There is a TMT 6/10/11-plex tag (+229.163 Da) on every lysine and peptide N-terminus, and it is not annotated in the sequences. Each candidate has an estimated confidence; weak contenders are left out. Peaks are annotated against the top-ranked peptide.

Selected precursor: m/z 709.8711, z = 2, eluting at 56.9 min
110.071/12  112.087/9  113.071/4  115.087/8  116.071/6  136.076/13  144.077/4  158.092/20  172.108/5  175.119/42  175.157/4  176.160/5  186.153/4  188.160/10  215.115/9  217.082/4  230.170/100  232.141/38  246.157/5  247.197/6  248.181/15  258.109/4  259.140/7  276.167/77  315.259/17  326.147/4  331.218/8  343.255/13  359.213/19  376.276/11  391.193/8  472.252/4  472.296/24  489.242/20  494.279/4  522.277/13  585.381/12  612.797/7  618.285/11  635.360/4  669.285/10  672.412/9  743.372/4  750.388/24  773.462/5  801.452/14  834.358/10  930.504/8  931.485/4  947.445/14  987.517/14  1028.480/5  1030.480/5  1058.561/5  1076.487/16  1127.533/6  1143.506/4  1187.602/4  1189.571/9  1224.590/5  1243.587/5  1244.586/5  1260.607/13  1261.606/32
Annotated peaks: 230.170 is whole tag, 175.119 is y1, 232.141 is y2, 472.296 is b2, 158.092 is y1-NH3, 489.242 is y5, 315.259 is a1, 1076.487 is y10, 987.517 is b7, 947.445 is y9, 801.452 is b5, 343.255 is b1, 585.381 is b3, 618.285 is y6, 834.358 is y8, 112.087 is immonium R-NH3, 672.412 is b4, 215.115 is y2-NH3, 930.504 is b6, 1058.561 is b8, 773.462 is a5, 1187.602 is b9, 258.109 is internal EGA
Interpretation: IELSEEGAEGR - high, 99%
Chemical formula: C56[13C]4H100N15[15N]O23 | Error: +1.7 ppm | Neutral mass: 1417.728 Da | Stretches of unproven order: none
Likely co-fragmented peptide: EYLDYDDTR, charge 2, m/z 709.84; its peaks: 276.167 is y2, 391.193 is y3, 522.277 is b2, 635.360 is b3, 669.285 is y5, 750.388 is b4, 1028.480 is b6, 1143.506 is b7

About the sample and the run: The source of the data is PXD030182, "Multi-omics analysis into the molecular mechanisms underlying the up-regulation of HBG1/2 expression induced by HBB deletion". Source organism: Homo sapiens. Sample conditions: strain: HUDEP2; material: cells; mixed conditions: wild type and HBB knockout. The proteins had been digested by trypsin. Mass spectrometer: LTQ Orbitrap. Fragmentation method: HCD.